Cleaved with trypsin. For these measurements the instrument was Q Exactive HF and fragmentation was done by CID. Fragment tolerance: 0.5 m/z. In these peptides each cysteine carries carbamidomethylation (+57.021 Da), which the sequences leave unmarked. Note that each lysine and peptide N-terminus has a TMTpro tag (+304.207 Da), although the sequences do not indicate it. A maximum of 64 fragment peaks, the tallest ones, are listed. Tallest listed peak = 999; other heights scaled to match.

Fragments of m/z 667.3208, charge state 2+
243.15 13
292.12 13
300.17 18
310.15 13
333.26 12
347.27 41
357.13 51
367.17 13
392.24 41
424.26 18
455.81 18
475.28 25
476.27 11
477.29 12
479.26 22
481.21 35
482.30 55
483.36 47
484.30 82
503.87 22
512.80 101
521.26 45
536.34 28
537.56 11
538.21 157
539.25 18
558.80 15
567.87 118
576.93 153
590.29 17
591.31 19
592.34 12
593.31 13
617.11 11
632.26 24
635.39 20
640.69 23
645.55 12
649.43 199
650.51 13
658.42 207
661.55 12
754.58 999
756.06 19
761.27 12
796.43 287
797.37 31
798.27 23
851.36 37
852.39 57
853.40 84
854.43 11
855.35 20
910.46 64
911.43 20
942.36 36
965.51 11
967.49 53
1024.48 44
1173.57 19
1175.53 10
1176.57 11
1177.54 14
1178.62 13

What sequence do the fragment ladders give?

The precursor at m/z 667.3208, charge 2+, has a neutral mass of 1332.627 Da.

The y series goes from the C-terminus, and its starting value is water plus a proton (19.018):
y(n) 481.21: +462.19 = a gap of unknown composition
y(n) 538.21: +57.00 = G
y(n) 942.36: +404.15 = a gap of unknown composition
Spacing between the final y ion and MH+: 391.27 = S with the terminal +304.21

The b ions, taken from the N-terminus, build up from a proton (1.007):
b1 392.24: +391.23 = S with the terminal +304.21
b2 479.26: +87.02 = S
b3 536.34: +57.08 = G
b5 796.43: +260.09 = a gap consistent with E + M, or F + L/I, or L/I + M(+15.99), or P + Y
b6 853.40: +56.97 = G
b7 910.46: +57.06 = G
b8 967.49: +57.03 = G
b9 1024.48: +56.99 = G
Gap between the last b ion and the whole peptide (MH+, less water): 291.14 = a gap consistent with C(+57.02) + M, or Q + Y

Sequence with mass gaps: SSG(260.09 Da)GGGG(291.14 Da).

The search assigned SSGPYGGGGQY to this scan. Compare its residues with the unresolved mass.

PY accounts for the 260.09 gap (calc. 260.116).
QY accounts for the 291.14 gap (calc. 291.122).
Whole peptide: calculated 1332.627 Da, measured 1332.627.

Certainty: secure
Identified fragments: y(5) (481.21), y(6) (538.21), y(10) (942.36), b(1) (392.24), b(2) (479.26), b(3) (536.34), b(5) (796.43), b(6) (853.40), b(7) (910.46), b(8) (967.49), b(9) (1024.48), y(6)-NH3 (521.26), p-H2O(2+) (658.42), y(6) 13C (539.25), b(5) 13C (797.37), b(6) 13C (854.43), b(7) 13C (911.43)